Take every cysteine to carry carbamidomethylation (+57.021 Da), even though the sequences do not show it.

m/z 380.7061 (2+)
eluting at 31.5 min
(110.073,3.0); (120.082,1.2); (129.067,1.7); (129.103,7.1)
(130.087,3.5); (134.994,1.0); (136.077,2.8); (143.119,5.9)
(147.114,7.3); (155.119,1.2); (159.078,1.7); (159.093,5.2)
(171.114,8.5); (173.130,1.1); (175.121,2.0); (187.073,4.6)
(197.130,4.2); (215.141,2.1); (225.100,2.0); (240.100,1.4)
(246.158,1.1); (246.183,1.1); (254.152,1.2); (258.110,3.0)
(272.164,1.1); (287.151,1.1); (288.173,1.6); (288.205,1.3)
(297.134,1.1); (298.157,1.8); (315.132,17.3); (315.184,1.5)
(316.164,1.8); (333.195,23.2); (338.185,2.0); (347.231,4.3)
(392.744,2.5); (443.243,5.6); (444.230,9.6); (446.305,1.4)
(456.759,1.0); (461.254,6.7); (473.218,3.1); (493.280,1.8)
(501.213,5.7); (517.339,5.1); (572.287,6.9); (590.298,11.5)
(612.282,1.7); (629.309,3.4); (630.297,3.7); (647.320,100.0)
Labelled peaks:
147.114  y1 +K
333.195  y2 +W
461.254  y3 +Q
590.298  y4 +E
647.320  y5 +G
171.114  b2 +LG
129.103  y1-H2O
130.087  y1-NH3
315.184  y2-H2O
443.243  y3-H2O
444.230  y3-NH3
572.287  y4-H2O
629.309  y5-H2O
630.297  y5-NH3
143.119  a2
272.164  a3
159.078  internal-GE-CO
187.073  internal-GE
240.100  internal-EQ-H2O
258.110  internal-EQ
315.132  internal-GEQ
501.213  internal-GEQW
159.093  imm. W
Top hit: LGEQWK, probability 99%
Monoisotopic mass: 759.3915 Da; Matched intensity: 81%; Backbone bonds with an ion: 5 of 5; Source protein: THO complex subunit 1 (THOC1, Q96FV9); Order taken from the database: none

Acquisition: Sampled organism(s): Homo sapiens. The protein sample was treated with trypsin for digestion. Fragmentation was done with HCD.